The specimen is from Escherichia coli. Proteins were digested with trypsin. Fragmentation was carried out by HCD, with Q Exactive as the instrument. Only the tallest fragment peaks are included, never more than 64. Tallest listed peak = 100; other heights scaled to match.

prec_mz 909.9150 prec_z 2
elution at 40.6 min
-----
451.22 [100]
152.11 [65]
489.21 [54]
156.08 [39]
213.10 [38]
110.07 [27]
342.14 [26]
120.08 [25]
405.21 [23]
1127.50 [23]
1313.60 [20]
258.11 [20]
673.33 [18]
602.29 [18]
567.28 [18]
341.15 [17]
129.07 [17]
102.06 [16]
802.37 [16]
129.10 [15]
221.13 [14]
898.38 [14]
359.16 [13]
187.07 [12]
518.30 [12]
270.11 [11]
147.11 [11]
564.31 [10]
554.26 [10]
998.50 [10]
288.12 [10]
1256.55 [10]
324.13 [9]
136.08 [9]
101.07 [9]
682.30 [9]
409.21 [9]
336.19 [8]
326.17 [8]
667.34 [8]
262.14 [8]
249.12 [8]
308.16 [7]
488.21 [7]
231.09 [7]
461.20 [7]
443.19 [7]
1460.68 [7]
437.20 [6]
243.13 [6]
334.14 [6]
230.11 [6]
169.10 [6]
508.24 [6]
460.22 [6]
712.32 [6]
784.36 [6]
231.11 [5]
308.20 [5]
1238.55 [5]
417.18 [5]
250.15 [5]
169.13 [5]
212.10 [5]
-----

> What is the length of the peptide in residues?
The peptide has 16 residues.

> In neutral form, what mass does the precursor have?
From (m/z − 1.00728) × 2 we get 1817.815 Da.

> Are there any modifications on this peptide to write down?
Yes, the peptide bears crotonylation on K9.

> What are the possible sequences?
AGETFGEEK(cr)EAIFEGH
Confidence in the match: fairly high

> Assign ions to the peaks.
156.08 [y1] | 213.10 [y2] | 342.14 [y3] | 489.21 [y4] | 602.29 [y5] | 673.33 [y6] | 802.37 [y7] | 998.50 [y8] | 1313.60 [y11] | 1460.68 [y12] | 129.07 [b2] | 258.11 [b3] | 359.16 [b4] | 324.13 [y3-H2O] | 784.36 [y7-H2O] | 341.15 [b4-H2O] | 488.21 [b5-H2O] | 101.07 [a2] | 230.11 [a3] | 187.07 [int(GE)] | 221.13 [int(TF-CO)] | 231.11 [int(TF-H2O)] | 249.12 [int(TF)] | 308.16 [int(EK(cr)-H2O)] | 326.17 [int(EK(cr))] | 334.14 [int(FGE)] | 102.06 [immonium E] | 110.07 [immonium H] | 120.08 [immonium F]

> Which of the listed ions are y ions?
y1, y2, y3, y4, y5, y6, y7, y8, y11 and y12.